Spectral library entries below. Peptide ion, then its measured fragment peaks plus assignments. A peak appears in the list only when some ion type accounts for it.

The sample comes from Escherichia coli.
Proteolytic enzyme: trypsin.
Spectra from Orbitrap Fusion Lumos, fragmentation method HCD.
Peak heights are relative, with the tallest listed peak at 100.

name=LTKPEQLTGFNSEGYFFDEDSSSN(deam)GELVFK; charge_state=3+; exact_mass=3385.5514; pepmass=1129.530
     peak_mz    Abundance          Ion
======================================
     294.182           84           y2
     393.251           47           y3
     468.247           30     int PEQL
     692.400           54           y6
     697.389           23           b6
     807.428           57           y7
     810.474           40           b7
     861.385           27        y15^2
     894.460           58           y8
     911.522           25           b8
     981.493           46           y9
    1068.525           69          y10
    1093.506           21    b19-H2O^2
    1115.609           24          b10
    1123.525           59 precursor-H2O^3
    1183.550           52          y11
    1294.583           24      y12-H2O
    1312.596           59          y12
    1427.622          100          y13
    1497.672           22        b27^2
    1538.696           27    b28-NH3^2
    1574.694           99          y14
    1665.814           33          b15
    1721.760           64          y15
$$$$
How sure: 98%